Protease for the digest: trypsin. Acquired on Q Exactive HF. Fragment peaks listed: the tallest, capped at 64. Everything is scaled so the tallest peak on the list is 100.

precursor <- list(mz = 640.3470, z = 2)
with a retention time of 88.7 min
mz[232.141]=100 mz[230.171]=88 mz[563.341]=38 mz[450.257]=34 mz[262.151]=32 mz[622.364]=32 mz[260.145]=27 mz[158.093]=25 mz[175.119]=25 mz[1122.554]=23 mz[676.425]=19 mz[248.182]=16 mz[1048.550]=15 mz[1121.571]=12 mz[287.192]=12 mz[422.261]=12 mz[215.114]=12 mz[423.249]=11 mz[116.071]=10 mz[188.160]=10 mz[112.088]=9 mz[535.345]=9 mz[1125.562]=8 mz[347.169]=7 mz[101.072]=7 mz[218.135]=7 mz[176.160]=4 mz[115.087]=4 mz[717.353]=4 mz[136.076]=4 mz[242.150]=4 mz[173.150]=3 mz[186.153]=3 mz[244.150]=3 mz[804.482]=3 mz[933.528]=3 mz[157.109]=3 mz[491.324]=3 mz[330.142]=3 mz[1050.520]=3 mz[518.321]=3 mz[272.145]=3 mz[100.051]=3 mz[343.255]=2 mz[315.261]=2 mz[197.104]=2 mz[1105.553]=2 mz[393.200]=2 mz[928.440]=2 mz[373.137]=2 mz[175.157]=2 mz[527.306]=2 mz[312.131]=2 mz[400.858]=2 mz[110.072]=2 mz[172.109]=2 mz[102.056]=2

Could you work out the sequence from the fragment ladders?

Precursor record: m/z 640.3470 | charge 2+ | neutral mass 1278.679 Da.

Stepping through the y ions from the C-terminus, beginning from water plus a proton (19.018):
y1 175.119: +156.101 = R
y2 232.141: +57.022 = G
y3 347.169: +115.028 = D
y? 717.353: +370.184 = a stretch of undetermined residues
Gap between the last y ion and the whole peptide (MH+): 562.33 = a stretch of undetermined residues

b series from the N-terminal end, starting value H+ (1.007):
b1 287.192: +286.185 = G with the terminal +229.16
b2 450.257: +163.065 = Y
b3 563.341: +113.084 = L/I
b4 676.425: +113.084 = L/I
b5 804.482: +128.057 = Q
b6 933.528: +129.046 = E
b7 1048.550: +115.022 = D
Subtract the last b ion from the whole peptide (MH+, less water): 213.13 = maybe G + R, or N + V; order not shown

The spectrum matches (tmt)-GYILQEDGR, whose calculated mass is 1278.677 Da. The masses do not tell L from I, so that choice is not read from the ladders.

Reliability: 0.99
What each peak is: 101.07 [immonium Q], 102.06 [immonium E], 112.09 [immonium R-17], 136.08 [immonium Y], 157.11 [y1-18], 158.09 [y1-17], 175.12 [y1], 215.11 [y2-17], 230.17 [tag ion], 232.14 [y2], 242.15 [LQ internal], 287.19 [b1], 330.14 [y3-17], 347.17 [y3], 373.14 [QED internal], 422.26 [a2], 450.26 [b2], 535.35 [a3], 563.34 [b3], 676.43 [b4], 717.35 [y6], 804.48 [b5], 933.53 [b6], 1048.55 [b7]